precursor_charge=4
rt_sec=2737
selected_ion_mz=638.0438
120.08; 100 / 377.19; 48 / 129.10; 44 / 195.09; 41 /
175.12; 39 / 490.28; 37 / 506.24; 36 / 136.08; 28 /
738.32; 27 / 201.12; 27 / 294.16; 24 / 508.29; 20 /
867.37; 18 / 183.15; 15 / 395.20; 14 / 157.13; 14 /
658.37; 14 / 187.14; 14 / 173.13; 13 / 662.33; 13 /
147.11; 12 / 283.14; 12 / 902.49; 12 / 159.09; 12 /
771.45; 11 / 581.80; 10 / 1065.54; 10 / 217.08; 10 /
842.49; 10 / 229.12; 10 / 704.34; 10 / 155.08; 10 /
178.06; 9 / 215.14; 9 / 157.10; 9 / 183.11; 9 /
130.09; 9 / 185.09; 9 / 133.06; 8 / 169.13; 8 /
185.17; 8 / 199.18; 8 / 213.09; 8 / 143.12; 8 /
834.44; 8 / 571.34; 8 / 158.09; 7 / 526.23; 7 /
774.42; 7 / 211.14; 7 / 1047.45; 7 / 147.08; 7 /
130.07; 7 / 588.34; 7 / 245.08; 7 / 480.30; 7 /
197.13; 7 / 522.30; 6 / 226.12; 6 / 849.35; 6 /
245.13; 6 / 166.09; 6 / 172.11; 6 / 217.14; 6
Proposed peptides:
1. GHVTIPGQQDKDMFQETMEAMR, 90%
Molecular formula: C106H169N31O36S3 | Precursor error: -1.9 ppm | Explained intensity: 59% | Backbone bonds with an ion: 10 of 21 | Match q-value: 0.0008 | Taxon: Mus musculus | Measured neutral mass: 2548.146 Da | Order taken from the database: G1-H2, P6-M13, F14-Q15, T17-M18, A20-M21
Fragment matches:
120.08: immonium F
155.08: int PG
158.09: y(1)-NH3+
173.13: int VT-CO
175.12: y(1)+
183.11: int VT-H2O
183.15: int IP-CO
187.14: int TI-CO
195.09: b(2)+
197.13: int TI-H2O
201.12: int VT
211.14: int IP
215.14: int TI
283.14: int PGQ
294.16: b(3)+
377.19: y(3)+
395.20: b(4)+
480.30: a(5)+
490.28: b(5)-H2O+
506.24: y(4)+
508.29: b(5)+
526.23: int PGQQD
704.34: b(13)++
738.32: y(6)+
849.35: y(7)-H2O+
867.37: y(7)+

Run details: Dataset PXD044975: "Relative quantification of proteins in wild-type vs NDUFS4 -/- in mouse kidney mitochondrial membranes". The sample originates from Mus musculus. Conditions of this sample: material: kidney mitochondrial membranes; genotype: Ndufs4 knockout (-/-); health: Leigh syndrome model; time: age 4-5 weeks. The peptides result from digestion with trypsin. Precursors were fragmented using HCD; instrument: Q Exactive HF.